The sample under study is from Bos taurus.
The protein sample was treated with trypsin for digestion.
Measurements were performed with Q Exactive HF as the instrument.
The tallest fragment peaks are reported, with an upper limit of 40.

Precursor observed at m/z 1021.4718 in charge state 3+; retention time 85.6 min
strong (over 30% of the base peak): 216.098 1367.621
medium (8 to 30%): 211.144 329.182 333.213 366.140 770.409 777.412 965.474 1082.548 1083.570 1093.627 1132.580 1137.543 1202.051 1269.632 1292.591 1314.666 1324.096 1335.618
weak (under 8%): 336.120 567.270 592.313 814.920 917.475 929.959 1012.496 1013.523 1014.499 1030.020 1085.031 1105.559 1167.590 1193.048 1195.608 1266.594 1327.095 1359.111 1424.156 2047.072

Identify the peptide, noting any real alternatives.
TNISDEESEQATEM[Oxidation]LVHNAQNLMQSVK
ID confidence: confident

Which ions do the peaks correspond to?
216.10: b2
1367.62: y24^2
1269.63: y11
329.18: b3
1137.54: y20^2
1202.05: y21^2
1132.58: y10
1324.10: y23^2
1335.62: y24-CH4SO^2
965.47: y17^2
333.21: y3
1266.59: y22^2
1193.05: y21-H2O^2
1359.11: y24-NH3^2
1424.16: y25^2
929.96: y16^2
1085.03: y19-H2O^2
592.31: y5
814.92: y14^2

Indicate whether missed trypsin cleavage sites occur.
None present.

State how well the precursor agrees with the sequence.
Compared with the calculated m/z (1021.4729), the error amounts to -1.1 ppm.